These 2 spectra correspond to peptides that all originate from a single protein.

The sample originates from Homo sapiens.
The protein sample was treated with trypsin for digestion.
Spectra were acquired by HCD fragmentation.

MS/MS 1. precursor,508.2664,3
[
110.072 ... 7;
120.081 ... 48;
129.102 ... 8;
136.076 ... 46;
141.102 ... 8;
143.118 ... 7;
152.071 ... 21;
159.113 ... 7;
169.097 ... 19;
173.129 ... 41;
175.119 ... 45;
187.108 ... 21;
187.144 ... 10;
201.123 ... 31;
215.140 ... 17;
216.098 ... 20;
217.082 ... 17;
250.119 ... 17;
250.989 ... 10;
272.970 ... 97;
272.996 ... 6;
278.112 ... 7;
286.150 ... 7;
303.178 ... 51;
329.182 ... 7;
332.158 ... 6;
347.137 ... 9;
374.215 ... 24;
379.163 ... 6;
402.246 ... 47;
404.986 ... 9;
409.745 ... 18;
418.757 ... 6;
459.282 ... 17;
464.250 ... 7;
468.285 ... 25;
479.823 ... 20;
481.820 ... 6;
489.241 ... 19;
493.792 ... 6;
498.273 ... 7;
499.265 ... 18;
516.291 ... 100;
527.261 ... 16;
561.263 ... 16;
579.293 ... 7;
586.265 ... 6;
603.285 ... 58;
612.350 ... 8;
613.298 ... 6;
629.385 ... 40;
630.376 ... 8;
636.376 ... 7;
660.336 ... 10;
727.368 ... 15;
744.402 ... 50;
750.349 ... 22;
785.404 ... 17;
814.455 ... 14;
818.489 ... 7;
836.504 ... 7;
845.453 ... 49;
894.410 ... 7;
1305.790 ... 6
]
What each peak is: 175.119: y1, 303.178: y2, 402.246: y3, 516.291: y4, 744.402: y6, 845.453: y7, 215.140: b2, 329.182: b3, 286.150: y2-NH3, 499.265: y4-NH3, 612.350: y5-NH3, 727.368: y6-NH3, 464.250: y8-NH3²⁺, 561.263: b5-H2O, 660.336: b6-H2O, 187.144: a2, 159.113: internal SV-CO, 169.097: internal SV-H2O, 173.129: internal VT-CO, 187.108: internal SV, 201.123: internal VT, 216.098: internal TN, 217.082: internal TD, 250.119: internal NY-CO, 278.112: internal NY, 379.163: internal TNY, 136.076: imm Y
Best hit: LTNYSVTDLNVQR
Confidence in the match: 0.99

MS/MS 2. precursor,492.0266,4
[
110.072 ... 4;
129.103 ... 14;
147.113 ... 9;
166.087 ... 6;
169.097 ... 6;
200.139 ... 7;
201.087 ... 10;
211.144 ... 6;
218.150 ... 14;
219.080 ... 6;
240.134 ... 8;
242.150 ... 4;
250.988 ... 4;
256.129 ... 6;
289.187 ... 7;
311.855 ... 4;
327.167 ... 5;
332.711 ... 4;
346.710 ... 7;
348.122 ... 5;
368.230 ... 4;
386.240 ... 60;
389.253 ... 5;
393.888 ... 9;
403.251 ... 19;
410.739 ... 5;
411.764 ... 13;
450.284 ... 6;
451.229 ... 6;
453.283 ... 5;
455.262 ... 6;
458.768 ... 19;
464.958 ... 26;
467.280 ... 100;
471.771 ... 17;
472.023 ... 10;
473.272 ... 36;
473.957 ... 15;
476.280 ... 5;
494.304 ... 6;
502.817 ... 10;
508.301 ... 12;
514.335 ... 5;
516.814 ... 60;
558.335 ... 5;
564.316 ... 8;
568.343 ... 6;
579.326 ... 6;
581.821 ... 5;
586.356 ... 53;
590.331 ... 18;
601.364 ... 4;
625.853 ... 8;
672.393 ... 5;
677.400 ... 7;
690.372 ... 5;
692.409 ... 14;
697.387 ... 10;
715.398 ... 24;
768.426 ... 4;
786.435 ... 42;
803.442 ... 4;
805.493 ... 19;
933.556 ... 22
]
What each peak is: 147.113: y1, 218.150: y2, 289.187: y3, 386.240: y4, 473.272: y5, 586.356: y6, 715.398: y7, 786.435: y8, 200.139: b2, 450.284: b4, 579.326: b5, 692.409: b6, 346.710: b6²⁺, 805.493: b7, 403.251: b7²⁺, 933.556: b8, 467.280: b8²⁺, 311.855: b8³⁺, 516.814: b9²⁺, 590.331: b10²⁺, 393.888: b10³⁺, 625.853: b11²⁺, 690.372: b12²⁺, 129.103: y1-H2O, 368.230: y4-H2O, 455.262: y5-H2O, 568.343: y6-H2O, 697.387: y7-H2O, 768.426: y8-H2O, 458.768: b8-NH3²⁺, 508.301: b9-NH3²⁺, 581.821: b10-NH3²⁺, 169.097: internal PA, 201.087: internal AE, 219.080: internal M[+15.9949]A, 240.134: internal PAA, 242.150: internal IQ, 256.129: internal SPA, 327.167: internal SPAA, 348.122: internal M[+15.9949]AE, 451.229: internal AIHE, 110.072: imm H
Best hit: KAIHELIQVM[+15.9949]AELSPAAK
Confidence in the match: 0.99

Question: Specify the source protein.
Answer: Interferon gamma (IFNG, P01579).

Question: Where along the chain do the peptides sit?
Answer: LTNYSVTDLNVQR (118-130), KAIHELIQVMAELSPAAK (131-148).

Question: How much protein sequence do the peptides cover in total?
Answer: Coverage = 31/166 residues = 19%.